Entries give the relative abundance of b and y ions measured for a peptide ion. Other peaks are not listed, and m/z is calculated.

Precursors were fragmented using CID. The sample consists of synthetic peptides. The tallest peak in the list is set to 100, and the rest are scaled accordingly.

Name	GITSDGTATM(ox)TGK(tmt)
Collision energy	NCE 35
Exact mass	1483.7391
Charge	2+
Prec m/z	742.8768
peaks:
pic 272.160 / 4 b_3
pic 359.193 / 2 b_4
pic 376.276 / 17 y_1
pic 427.236 / 2 y_6^2
pic 433.297 / 45 y_2
pic 474.219 / 11 b_5
pic 477.760 / 4 y_7^2
pic 506.271 / 9 y_8^2
pic 531.241 / 5 b_6
pic 534.345 / 70 y_3
pic 563.784 / 11 y_9^2
pic 607.300 / 39 y_10^2
pic 632.289 / 14 b_7
pic 657.824 / 82 y_11^2
pic 681.380 / 57 y_4
pic 703.326 / 32 b_8
pic 714.366 / 4 y_12^2
pic 782.428 / 100 y_5
pic 804.373 / 12 b_9
pic 853.465 / 72 y_6
pic 951.409 / 17 b_10
pic 954.513 / 21 y_7
pic 1011.534 / 52 y_8
pic 1052.456 / 13 b_11
pic 1109.478 / 7 b_12
pic 1126.561 / 15 y_9
pic 1213.593 / 7 y_10
pic 1314.641 / 2 y_11

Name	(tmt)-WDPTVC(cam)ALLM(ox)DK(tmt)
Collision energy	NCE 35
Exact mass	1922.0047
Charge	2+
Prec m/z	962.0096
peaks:
pic 376.276 / 26 y_1
pic 416.250 / 10 b_1
pic 491.303 / 4 y_2
pic 531.276 / 100 b_2
pic 638.338 / 4 y_3
pic 729.377 / 4 b_4
pic 751.422 / 5 y_4
pic 828.445 / 12 b_5
pic 864.506 / 3 y_5
pic 935.543 / 5 y_6
pic 988.476 / 3 b_6
pic 1059.513 / 4 b_7
pic 1095.574 / 10 y_7
pic 1172.597 / 8 b_8
pic 1194.642 / 2 y_8
pic 1285.681 / 7 b_9
pic 1295.690 / 1 y_9
pic 1392.743 / 71 y_10
pic 1432.717 / 3 b_10
pic 1507.770 / 8 y_11
pic 1547.744 / 19 b_11

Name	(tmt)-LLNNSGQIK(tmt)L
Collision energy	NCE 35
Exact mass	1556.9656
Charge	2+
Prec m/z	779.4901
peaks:
pic 343.254 / 12 b_1
pic 456.338 / 9 b_2
pic 489.360 / 14 y_2
pic 551.825 / 5 y_8^2
pic 570.381 / 9 b_3
pic 602.444 / 11 y_3
pic 608.367 / 2 y_9^2
pic 684.424 / 8 b_4
pic 713.943 / 100 b_9^2
pic 730.502 / 3 y_4
pic 787.524 / 5 y_5
pic 828.478 / 2 b_6
pic 874.556 / 8 y_6
pic 956.536 / 12 b_7
pic 988.599 / 10 y_7
pic 1069.620 / 10 b_8
pic 1102.642 / 19 y_8
pic 1215.726 / 14 y_9

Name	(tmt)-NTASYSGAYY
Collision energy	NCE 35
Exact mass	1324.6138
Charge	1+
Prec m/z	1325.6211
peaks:
pic 445.261 / 5 b_2
pic 516.298 / 10 b_3
pic 603.330 / 15 b_4
pic 766.393 / 21 b_5
pic 853.425 / 25 b_6
pic 910.447 / 30 b_7
pic 981.484 / 87 b_8
pic 982.415 / 4 y_9
pic 1144.547 / 100 b_9

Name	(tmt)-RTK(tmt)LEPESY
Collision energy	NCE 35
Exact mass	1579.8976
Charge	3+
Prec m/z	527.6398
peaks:
pic 182.081 / 17 y_1
pic 269.113 / 19 y_2
pic 386.271 / 3 b_1
pic 422.792 / 11 b_3^2
pic 479.334 / 21 b_4^2
pic 487.319 / 1 b_2
pic 495.209 / 41 y_4
pic 543.855 / 100 b_5^2
pic 592.382 / 6 b_6^2
pic 624.251 / 1 y_5
pic 656.903 / 94 b_7^2
pic 700.419 / 34 b_8^2